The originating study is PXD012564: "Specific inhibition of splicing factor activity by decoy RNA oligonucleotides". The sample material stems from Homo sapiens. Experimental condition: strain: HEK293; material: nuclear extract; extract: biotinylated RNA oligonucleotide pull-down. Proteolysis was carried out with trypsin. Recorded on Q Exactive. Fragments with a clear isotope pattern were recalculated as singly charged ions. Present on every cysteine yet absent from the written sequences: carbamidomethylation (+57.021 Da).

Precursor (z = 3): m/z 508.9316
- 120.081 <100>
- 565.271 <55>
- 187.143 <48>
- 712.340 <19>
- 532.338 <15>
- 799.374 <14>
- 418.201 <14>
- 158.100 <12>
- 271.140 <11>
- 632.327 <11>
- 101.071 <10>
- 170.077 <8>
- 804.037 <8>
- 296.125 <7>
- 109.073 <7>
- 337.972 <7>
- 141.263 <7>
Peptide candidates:
1. VGNLGLATSFFNER - 90%
Mods: none | Molecular formula: C68H105N19O21 | Theoretical neutral mass: 1523.7732 Da | Precursor mass error: -0.2 ppm | Matched intensity: 61% | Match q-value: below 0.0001 | From protein: ATP-dependent RNA helicase DDX3X (DDX3X, O00571) | Location: 535-548 | Taxon: Homo sapiens | Neutral mass: 1523.773 Da | Order not shown by the fragments: V1-N3, L4-T8, N12-R14
Fragment matches:
- 120.081 <100> immonium F
- 565.271 <55> y(4)
- 187.143 <48> ?
- 712.340 <19> y(5)
- 532.338 <15> ?
- 799.374 <14> y(6)
- 418.201 <14> y(3)
- 158.100 <12> ?
- 271.140 <11> b(3)
- 632.327 <11> ?
- 101.071 <10> ?
- 170.077 <8> ?
- 804.037 <8> ?
- 296.125 <7> ?
- 109.073 <7> ?
- 337.972 <7> ?
- 141.263 <7> ?